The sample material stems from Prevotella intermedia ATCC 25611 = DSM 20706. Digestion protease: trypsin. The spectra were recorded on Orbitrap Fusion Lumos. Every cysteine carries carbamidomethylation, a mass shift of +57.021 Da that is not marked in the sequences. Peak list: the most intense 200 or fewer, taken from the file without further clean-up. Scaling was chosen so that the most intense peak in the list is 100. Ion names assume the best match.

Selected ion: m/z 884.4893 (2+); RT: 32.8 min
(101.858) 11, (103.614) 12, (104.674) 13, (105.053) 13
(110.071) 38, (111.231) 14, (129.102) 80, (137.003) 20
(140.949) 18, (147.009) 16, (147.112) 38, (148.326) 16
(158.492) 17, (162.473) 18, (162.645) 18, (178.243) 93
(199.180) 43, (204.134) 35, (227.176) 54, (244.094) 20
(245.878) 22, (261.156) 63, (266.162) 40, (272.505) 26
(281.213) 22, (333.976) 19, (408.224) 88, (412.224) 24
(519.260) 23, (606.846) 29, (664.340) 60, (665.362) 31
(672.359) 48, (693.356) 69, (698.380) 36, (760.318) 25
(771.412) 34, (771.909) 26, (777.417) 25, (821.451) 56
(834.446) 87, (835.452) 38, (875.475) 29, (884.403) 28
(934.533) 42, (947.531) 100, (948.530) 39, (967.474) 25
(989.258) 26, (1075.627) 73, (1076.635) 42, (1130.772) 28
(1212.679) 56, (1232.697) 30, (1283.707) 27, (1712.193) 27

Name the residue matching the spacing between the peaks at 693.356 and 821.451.
Gap 128.095: lysine (K), residue mass 128.095.

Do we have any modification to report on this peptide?
No, there is none to report.

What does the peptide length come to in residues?
17 residues in total.

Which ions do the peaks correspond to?
110.071,imm(H)
129.102,y1-H2O
147.112,y1
199.180,a2
204.134,y2
227.176,b2
261.156,y3
266.162,internal HK
408.224,y4
519.260,y5-NH3
606.846,y12^2+
664.340,y7
665.362,a6
693.356,b6
771.412,y15^2+
771.909,y15^2+ M+1
821.451,b7
834.446,y9
835.452,y9 M+1
934.533,b8
947.531,y10
948.530,y10 M+1
1075.627,y11
1076.635,y11 M+1
1212.679,y12
1232.697,b12

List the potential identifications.
ILEEAHKIGLGAQFGGK
Certainty: 0.99

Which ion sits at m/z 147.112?
m/z 147.112, ion y1, the last residue (K), charge 1+.

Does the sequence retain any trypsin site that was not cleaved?
Total missed: 1 (after K7).

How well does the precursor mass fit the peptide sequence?
The calculated value is m/z 884.4912, and the resulting error is -2.2 ppm.